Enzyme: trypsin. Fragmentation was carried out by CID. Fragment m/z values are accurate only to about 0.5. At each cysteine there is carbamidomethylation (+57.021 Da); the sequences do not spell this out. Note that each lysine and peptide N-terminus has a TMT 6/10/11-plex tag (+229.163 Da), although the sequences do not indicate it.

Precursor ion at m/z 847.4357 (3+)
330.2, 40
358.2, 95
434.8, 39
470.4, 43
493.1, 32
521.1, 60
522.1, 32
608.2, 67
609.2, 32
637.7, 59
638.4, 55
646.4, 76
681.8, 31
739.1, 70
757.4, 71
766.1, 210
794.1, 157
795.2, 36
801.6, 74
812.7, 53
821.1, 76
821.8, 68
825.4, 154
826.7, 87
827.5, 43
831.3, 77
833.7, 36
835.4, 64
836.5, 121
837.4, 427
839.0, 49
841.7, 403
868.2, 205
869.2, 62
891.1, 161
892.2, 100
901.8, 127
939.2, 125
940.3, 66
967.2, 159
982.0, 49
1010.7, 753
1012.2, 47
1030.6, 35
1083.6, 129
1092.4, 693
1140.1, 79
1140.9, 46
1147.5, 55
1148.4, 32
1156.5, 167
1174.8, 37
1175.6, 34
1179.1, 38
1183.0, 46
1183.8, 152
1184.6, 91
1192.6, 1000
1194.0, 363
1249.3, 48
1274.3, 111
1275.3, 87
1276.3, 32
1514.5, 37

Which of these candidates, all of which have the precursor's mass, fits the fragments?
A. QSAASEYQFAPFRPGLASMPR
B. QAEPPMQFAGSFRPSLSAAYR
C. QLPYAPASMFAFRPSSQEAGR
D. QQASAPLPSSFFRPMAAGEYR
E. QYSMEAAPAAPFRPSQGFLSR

Answer: E, QYSMEAAPAAPFRPSQGFLSR.

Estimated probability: 99%
Fragment ions: 358.2 (b1), 493.1 (a2), 521.1 (b2), 608.2 (b3), 609.2 (b3 13C), 646.4 (y11(2+)), 681.8 (y12(2+)), 739.1 (b4), 766.1 (y14(2+)), 794.1 (y7), 795.2 (y7 13C), 825.4 (b13(2+)), 837.4 (y16(2+)), 868.2 (b5), 869.2 (b5 13C), 891.1 (y8), 892.2 (y8 13C), 901.8 (y17(2+)), 939.2 (b6), 940.3 (b6 13C), 967.2 (y18(2+)), 1010.7 (y19(2+)), 1083.6 (b18(2+)), 1092.4 (y20(2+)), 1140.1 (b19(2+)), 1183.8 (b20(2+)), 1249.3 (b10)